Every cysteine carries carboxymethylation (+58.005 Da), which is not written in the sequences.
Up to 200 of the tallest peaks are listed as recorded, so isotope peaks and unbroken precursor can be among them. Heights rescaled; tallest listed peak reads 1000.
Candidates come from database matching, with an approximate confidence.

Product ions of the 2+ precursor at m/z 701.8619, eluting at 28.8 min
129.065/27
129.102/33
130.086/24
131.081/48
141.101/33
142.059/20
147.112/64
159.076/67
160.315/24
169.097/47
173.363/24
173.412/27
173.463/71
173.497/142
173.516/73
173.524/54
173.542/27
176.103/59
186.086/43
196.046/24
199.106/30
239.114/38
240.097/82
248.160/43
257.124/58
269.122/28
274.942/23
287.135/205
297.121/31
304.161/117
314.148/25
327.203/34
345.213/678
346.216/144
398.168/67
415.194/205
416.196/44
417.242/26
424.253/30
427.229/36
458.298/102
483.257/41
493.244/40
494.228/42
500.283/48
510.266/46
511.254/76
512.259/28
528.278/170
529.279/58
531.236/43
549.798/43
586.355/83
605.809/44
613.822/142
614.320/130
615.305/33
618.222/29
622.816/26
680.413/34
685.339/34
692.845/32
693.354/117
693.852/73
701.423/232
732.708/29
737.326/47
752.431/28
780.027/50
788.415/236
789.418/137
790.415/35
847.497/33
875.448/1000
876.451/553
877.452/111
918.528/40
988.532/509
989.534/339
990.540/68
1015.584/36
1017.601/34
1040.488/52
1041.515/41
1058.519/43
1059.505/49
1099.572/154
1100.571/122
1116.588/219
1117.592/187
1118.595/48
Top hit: TGQQLSSDQLPTK (confident, 99%)
Molecular formula: C58H99N17O23
Share of listed intensity explained: 77%
Cleavages seen: 10 of 12
Observed mass: 1401.709 Da
Marked peaks: y8 at 875.448, y3 at 345.213, y8 M+1 at 876.451, y9 at 988.532, y9 M+1 at 989.534, y7 at 788.415, y10 at 1116.588, b3 at 287.135, b4 at 415.194, y10 M+1 at 1117.592, b5 at 528.278, y10-NH3 at 1099.572, y3 M+1 at 346.216, y11-H2O++ at 613.822, y7 M+1 at 789.418, y11-H2O++ M+1 at 614.320, y10-NH3 M+1 at 1100.571, p-NH3++ at 693.354, y8 M+2 at 877.452, y4 at 458.298, y5 at 586.355, b5-NH3 at 511.254, p-NH3++ M+1 at 693.852, y9 M+2 at 990.540, b2 at 159.076, b4-NH3 at 398.168, y1 at 147.112, b5 M+1 at 529.279, int(QQ) at 257.124, a5 at 500.283, y10 M+2 at 1118.595, a2 at 131.081, b5-H2O at 510.266, b4 M+1 at 416.196, b10 at 1058.519, int(GQ) at 186.086, y10-H2O++ at 549.798, y2 at 248.160, int(GQQL) at 427.229, y7 M+2 at 790.415, y3-H2O at 327.203, b6 at 615.305, y1-H2O at 129.102, int(PT) at 199.106, b3-H2O at 269.122, b5-NH3 M+1 at 512.259, int(GQQ) at 314.148, y1-NH3 at 130.086

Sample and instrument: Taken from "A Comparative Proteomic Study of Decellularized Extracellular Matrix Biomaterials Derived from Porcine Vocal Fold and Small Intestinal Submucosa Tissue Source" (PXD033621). Source species: Sus scrofa. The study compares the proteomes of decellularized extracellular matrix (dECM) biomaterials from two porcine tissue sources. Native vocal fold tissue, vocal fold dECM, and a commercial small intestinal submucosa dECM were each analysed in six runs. The protease used was trypsin. Instrument | Orbitrap Fusion.